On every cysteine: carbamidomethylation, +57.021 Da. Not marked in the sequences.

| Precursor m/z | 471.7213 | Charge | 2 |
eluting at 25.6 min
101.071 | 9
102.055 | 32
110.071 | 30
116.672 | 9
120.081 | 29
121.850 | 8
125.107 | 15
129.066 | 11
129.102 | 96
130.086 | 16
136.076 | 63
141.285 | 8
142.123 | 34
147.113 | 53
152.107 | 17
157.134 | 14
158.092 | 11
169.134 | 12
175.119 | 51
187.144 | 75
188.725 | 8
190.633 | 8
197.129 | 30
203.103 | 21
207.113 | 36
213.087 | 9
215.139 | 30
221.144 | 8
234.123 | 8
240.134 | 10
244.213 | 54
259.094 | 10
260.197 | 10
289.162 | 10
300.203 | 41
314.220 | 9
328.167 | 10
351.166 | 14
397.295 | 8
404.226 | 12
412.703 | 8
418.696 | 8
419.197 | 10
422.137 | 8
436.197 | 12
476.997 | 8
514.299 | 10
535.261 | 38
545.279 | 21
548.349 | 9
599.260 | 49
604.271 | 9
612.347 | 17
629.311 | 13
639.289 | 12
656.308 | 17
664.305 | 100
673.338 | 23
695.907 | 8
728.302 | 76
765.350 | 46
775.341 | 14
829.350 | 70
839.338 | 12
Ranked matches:
#1 LTEYM(ox)NR [99%]
Modified residues: oxidation on M5 | Chemical formula: C39H63N11O14S | Theoretical neutral mass: 941.4277 Da | Precursor error: +0.4 ppm | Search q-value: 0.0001
Peak labels: 102.055 (immonium E), 136.076 (immonium Y), 158.092 (y(1)-NH3), 175.119 (y(1)), 187.144 (a(2)), 197.129 (b(2)-H2O), 215.139 (b(2)), 289.162 (y(2)), 436.197 (y(3)), 535.261 (y(4)-CH4SO), 599.260 (y(4)), 664.305 (y(5)-CH4SO), 728.302 (y(5)), 765.350 (y(6)-CH4SO), 829.350 (y(6))

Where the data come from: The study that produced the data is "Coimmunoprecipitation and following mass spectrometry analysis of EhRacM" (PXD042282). Origin (species): Entamoeba histolytica HM-1:IMSS. Conditions of this sample: strain: HM-1:IMSS; material: trophozoites; genotype: empty vector (pEhEx-HA mock); treatment: DSP crosslinking; medium: BIS medium; extract: anti-HA co-immunoprecipitation eluate. Digest: trypsin. MS used: Orbitrap Fusion Lumos.